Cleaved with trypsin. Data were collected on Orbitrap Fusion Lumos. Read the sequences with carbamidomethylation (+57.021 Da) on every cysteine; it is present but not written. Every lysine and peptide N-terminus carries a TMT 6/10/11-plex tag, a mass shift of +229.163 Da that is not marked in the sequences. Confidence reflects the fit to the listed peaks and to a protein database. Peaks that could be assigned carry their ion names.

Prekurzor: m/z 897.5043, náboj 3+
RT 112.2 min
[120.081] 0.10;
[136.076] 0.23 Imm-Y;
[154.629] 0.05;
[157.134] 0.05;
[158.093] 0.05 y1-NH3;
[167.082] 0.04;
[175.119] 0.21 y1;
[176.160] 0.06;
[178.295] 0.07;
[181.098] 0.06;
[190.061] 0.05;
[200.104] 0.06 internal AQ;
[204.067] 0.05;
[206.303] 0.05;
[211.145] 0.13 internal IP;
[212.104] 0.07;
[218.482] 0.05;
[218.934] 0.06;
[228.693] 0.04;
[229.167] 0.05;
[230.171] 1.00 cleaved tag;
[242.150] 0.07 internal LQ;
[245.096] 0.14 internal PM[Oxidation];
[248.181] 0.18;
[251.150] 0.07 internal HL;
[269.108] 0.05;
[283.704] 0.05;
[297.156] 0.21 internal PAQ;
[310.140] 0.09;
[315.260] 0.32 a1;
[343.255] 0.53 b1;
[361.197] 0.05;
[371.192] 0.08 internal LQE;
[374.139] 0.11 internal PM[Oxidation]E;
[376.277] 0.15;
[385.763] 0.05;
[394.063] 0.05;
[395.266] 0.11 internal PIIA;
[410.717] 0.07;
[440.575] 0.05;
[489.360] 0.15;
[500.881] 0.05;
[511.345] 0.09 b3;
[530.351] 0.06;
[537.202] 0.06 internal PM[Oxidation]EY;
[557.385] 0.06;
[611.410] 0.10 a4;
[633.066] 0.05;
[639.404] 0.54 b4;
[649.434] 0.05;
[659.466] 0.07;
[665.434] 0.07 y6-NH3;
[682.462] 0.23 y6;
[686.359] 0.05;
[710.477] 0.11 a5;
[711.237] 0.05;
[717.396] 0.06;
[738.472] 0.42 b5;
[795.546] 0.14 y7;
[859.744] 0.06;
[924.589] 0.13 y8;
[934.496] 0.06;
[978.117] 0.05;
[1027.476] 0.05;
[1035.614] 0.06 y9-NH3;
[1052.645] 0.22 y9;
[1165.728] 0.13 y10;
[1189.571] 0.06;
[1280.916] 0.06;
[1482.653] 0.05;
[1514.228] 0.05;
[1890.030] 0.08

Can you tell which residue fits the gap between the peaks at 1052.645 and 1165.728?
A gap of 113.083 fits leucine or isoleucine (L/I), residue mass 113.084.

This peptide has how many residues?
It has 21 residues.

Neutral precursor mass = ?
M = (m/z − 1.00728) × 3 = 2689.491 Da.

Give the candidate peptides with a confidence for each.
LPAQVPM[Oxidation]EYNHLQEIPIIALR
Estimated confidence: firm

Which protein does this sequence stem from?
E3 ubiquitin-protein ligase HERC2 (Herc2, Q4U2R1), residues 4329 to 4349 (not unique: other genes encoding it, 1).

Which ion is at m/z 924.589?
m/z 924.589 is assigned as y8, that is, the last 8 residues (EIPIIALR), charge 1+.

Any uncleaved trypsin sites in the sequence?
Zero.